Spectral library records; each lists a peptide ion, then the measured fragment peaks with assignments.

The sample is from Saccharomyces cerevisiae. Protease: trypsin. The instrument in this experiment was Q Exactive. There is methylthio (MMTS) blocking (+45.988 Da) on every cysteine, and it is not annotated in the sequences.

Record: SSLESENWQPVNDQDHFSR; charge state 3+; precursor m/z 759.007
<pre>
159.091 16 = W immonium
169.133 6 = int. PV-CO
173.128 3 = int. SL-CO
175.071 4 = b2
175.118 3 = y1
182.092 6
186.087 3
197.128 5 = int. PV
200.102 5
201.123 7 = int. SL
207.826 3
215.139 13 = int. LE-CO
217.081 6 = int. ES
243.133 18 = int. LE
246.180 13
253.091 4 = int. DH
262.150 15 = y2
268.163 4
270.143 23 = b3-H2O
273.133 5 = int. NW-CO
288.153 6 = b3
296.160 4
297.154 4
298.118 5
299.060 4
301.131 4 = int. NW
313.186 4
331.122 6 = int. SEN
338.182 5
345.223 6
366.177 38
379.162 4
393.251 4
409.217 5 = y3
417.199 5 = b4
426.202 6
429.189 4 = int. NWQ
485.252 4
492.283 7
513.247 37
546.277 24 = y4
607.777 23 = y10++
662.808 5 = y11-H2O++
691.360 5
741.392 18
789.360 13 = y6
806.377 6
904.392 7 = y7
920.434 8
921.422 5
921.896 4
991.468 20
1016.491 5
1017.493 6
1018.425 25 = y8
1104.554 6
1117.496 7 = y9
1214.554 100 = y10
1343.616 5
</pre>
Conf.: near certain, 99%

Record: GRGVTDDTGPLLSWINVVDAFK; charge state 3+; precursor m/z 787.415
<pre>
173.092 6
183.148 22 = int. PL-CO
185.128 6
186.124 10 = int. NV-CO
187.143 7
199.179 10
211.142 10 = int. PL
214.117 8 = int. NV
215.140 6
217.082 5 = int. TD
244.164 7
246.124 9 = int. SW-CO
256.164 7
272.175 5
274.118 11 = int. SW
294.180 22 = y2
365.216 11 = y3
478.721 19 = b10++
480.246 41 = y4
514.292 6
521.270 9
535.263 8 = b11++
535.767 8 = b11++ 13C
579.314 35 = y5
586.292 26 = b6
678.380 8 = y6
679.381 8
701.323 31 = b7
743.433 7
792.421 90 = y7
802.361 10 = b8
841.375 8 = b9-H2O
859.386 100 = b9
905.504 61 = y8
927.452 11
1041.517 20
1042.521 22
1069.525 60 = b11
1091.589 51 = y9
1145.001 8
1178.616 88 = y10
1182.608 22 = b12
1251.631 25 = b13-H2O
1269.637 25 = b13
1291.697 19 = y11
</pre>
Conf.: near certain, 99%

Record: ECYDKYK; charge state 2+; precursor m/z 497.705
<pre>
70.066 59
72.081 14
74.060 5
84.045 11 = E-H2O immonium
84.081 40 = K-NH3 immonium
86.097 56
101.071 6
102.055 12 = a1
105.066 4
110.071 28
120.081 20
128.082 14
129.066 15
129.102 56 = y1-H2O
130.086 17 = y1-NH3
136.075 100 = Y immonium
140.016 4
146.092 5
147.112 23 = y1
169.133 5
175.119 9
185.038 11
203.048 8
207.112 8
212.139 4
221.091 8
226.118 10
233.041 7
235.108 5
239.113 6
244.092 4
244.128 11
251.051 9 = a2
255.145 7
270.155 5
272.170 4
292.129 13
292.165 5 = y2-H2O
310.175 17 = y2
341.218 6
343.205 12
355.682 9
358.684 4 = y5++
370.687 10
407.191 5 = int. YDK
431.234 7
438.272 10 = y3
458.235 10
486.228 4
488.698 14 = parent-H2O++
488.776 4
546.261 4
553.298 15 = y4
570.253 5 = int. YDKY
583.284 9
615.316 4
630.281 20
631.285 32
643.312 20
701.321 14
702.322 30
716.361 15 = y5
740.363 8
865.365 4 = y6
</pre>
Conf.: near certain, 99%

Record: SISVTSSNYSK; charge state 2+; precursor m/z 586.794
<pre>
84.045 13
84.081 46 = K-NH3 immonium
86.097 66 = L/I immonium
87.056 11 = N immonium
101.071 4
102.055 9
104.053 4
110.071 50
112.087 3
120.081 5
129.102 56 = y1-H2O
130.086 9 = y1-NH3
136.075 44 = Y immonium
141.102 3
147.112 24 = y1
152.070 4
159.113 17 = int. SV-CO
160.078 10
169.097 3 = int. SV-H2O
173.128 100 = a2
175.118 29
187.107 10 = int. SV
187.143 11
201.122 32 = b2
204.133 21
215.138 3
226.118 4
228.134 5
231.123 9
234.144 3 = y2
242.149 3
262.140 4
265.119 16
270.146 16 = b3-H2O
274.186 10
288.154 15 = b3
293.113 8
296.133 3
319.159 5
376.148 5
397.206 4 = y3
401.238 3 = int. ISVT
417.221 14
440.272 9
531.314 5
532.243 16
540.269 4
553.354 3
557.726 5
558.286 7
568.270 10
578.813 3
598.279 9 = y5
667.398 22
685.313 15 = y6
695.305 5
729.357 8
739.328 3
780.479 13
786.359 36 = y7
881.537 21
886.422 3
972.461 43 = y9
977.385 4
</pre>
Conf.: near certain, 99%